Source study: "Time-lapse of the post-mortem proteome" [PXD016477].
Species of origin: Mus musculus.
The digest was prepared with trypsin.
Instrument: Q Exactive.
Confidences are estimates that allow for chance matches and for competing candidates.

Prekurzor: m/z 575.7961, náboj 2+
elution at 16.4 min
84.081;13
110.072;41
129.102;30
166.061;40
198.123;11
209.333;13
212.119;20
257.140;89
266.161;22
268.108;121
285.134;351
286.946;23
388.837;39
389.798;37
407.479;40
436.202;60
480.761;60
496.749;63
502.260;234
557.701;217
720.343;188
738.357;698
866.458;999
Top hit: FHKSSKDSSK
Match confidence: 90%
Alternatives: none
Theoretical neutral mass: 1149.5778 Da | Precursor error: -0.2 ppm | Explained intensity: 80% | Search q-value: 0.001 | Source protein: Myelin protein P0 (Mpz, P27573) | Protein positions: 202-211 | Species: Mus musculus | Neutral mass: 1149.578 Da | Order not shown by the fragments: S4-K6, D7-K10
Fragment assignments: imm. K-NH3 (84.081) | imm. H (110.072) | y1-H2O (129.102) | a2 (257.140) | HK internal (266.161) | b2 (285.134) | y4 (436.202) | y9++ (502.260) | y7-H2O (720.343) | y7 (738.357) | y8 (866.458)